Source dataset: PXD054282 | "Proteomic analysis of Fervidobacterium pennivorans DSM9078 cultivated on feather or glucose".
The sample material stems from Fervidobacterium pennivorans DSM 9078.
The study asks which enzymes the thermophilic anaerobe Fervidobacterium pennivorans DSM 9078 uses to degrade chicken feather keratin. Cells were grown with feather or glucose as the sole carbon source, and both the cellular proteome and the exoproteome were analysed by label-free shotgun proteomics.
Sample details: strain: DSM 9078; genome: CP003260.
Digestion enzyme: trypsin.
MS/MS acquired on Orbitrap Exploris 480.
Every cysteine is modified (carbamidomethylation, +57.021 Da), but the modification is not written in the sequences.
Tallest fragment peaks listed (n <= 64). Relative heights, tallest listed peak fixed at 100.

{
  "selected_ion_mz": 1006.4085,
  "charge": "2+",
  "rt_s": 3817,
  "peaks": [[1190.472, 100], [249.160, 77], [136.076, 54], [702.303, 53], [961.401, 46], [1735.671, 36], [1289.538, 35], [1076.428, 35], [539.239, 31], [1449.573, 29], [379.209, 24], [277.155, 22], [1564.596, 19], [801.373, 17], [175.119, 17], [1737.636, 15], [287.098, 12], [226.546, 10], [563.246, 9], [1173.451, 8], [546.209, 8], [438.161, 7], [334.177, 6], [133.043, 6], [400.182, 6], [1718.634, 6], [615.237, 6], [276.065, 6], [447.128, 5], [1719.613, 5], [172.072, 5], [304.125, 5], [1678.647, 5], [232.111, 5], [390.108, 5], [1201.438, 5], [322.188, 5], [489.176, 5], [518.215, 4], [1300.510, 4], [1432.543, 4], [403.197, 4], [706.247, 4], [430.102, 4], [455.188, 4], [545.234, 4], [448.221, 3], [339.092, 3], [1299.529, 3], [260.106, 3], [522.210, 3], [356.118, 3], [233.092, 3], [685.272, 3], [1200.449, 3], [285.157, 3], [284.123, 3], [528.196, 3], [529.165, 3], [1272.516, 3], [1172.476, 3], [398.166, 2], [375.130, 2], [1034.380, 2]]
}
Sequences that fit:
1) YIGNDCVNDCVYCGFR (almost certain)
Mods: only the fixed ones
Elemental formula: C84H122N24O28S3
Monoisotopic mass: 2010.8023 Da
Intensity explained: 87%
Source protein: Iron-only hydrogenase maturation protein HydG (Ferpe_0289, H9UA87)
Precursor neutral mass: 2010.802 Da
Cleavage: one end was not made by the enzyme
Residues whose order the peaks leave open: Y1-I2
Marked peaks: 133.043 imm(C(cam)); 136.076 imm(Y); 172.072 GN internal; 175.119 y1; 232.111 CV-CO internal; 249.160 a2; 260.106 CV internal; 276.065 DC internal; 277.155 b2; 285.157 IGN internal; 287.098 GND internal; 322.188 y2; 334.177 b3; 375.130 DCV internal; 379.209 y3; 390.108 NDC internal; 400.182 IGND internal; 447.128 GNDC internal; 448.221 b4; 489.176 NDCV internal; 522.210 y4-NH3; 539.239 y4; 545.234 b5-H2O; 563.246 b5; 685.272 y5-NH3; 702.303 y5; 706.247 b6-NH3; 801.373 y6; 961.401 y7; 1034.380 b9-NH3; 1076.428 y8; 1173.451 y9-NH3; 1190.472 y9; 1272.516 y10-NH3; 1289.538 y10; 1432.543 y11-NH3; 1449.573 y11; 1564.596 y12; 1678.647 y13; 1718.634 y14-NH3; 1735.671 y14